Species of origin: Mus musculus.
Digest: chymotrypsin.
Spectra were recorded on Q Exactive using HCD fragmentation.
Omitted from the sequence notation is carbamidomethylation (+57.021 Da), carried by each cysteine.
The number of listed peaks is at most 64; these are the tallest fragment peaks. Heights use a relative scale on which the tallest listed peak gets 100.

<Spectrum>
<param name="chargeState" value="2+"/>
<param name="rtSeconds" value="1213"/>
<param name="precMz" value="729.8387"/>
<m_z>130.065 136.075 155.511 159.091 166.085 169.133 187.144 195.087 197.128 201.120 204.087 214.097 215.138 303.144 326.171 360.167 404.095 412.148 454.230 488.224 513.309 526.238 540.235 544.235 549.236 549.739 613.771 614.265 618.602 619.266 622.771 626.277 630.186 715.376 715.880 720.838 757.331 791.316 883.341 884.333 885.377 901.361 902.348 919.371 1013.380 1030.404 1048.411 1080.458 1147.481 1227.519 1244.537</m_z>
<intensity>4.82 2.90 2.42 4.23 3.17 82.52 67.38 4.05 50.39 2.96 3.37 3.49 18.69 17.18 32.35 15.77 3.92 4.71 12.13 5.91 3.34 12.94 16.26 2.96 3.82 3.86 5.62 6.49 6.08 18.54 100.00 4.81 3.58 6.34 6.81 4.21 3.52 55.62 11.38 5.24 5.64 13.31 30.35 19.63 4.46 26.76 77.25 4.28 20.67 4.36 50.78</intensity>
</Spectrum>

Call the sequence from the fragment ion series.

The precursor ion at m/z 729.8387 carries charge 2+, so its neutral mass is 1457.663 Da.

y ladder as read from the C-terminus, with water plus a proton (19.018) as the base:
y1 166.085: +147.067 = F
y2 303.144: +137.059 = H
y3 360.167: +57.023 = G
y4 488.224: +128.057 = Q
y5 619.266: +131.042 = M
y7 791.316: +172.050 = perhaps D + G (order unknown)
y8 919.371: +128.055 = Q
y9 1048.411: +129.040 = E
y10 1147.481: +99.070 = V
y11 1244.537: +97.056 = P
MH+ minus the last y ion: 214.13 = perhaps L/I + T (order unknown)

What the steps support is {214.13}PVEQ{172.050}MQGHF; they leave the rest open.

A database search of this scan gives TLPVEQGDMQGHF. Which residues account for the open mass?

214.13 = TL (calculated 214.132)
172.050 = GD (calculated 172.048)
The whole peptide comes to 1457.661 Da, against 1457.663 measured.

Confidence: 0.99
Fragment annotation: 166.085 (y1), 187.144 (a2), 195.087 (int GH), 197.128 (b2-H2O), 215.138 (b2), 303.144 (y2), 326.171 (int PVE), 360.167 (y3), 454.230 (int PVEQ), 488.224 (y4), 613.771 (y11-H2O++), 614.265 (y11-NH3++), 619.266 (y5), 622.771 (y11++), 626.277 (int PVEQGD), 720.838 (precursor-H2O++), 791.316 (y7), 901.361 (y8-H2O), 902.348 (y8-NH3), 919.371 (y8), 1030.404 (y9-H2O), 1048.411 (y9), 1147.481 (y10), 1227.519 (y11-NH3), 1244.537 (y11)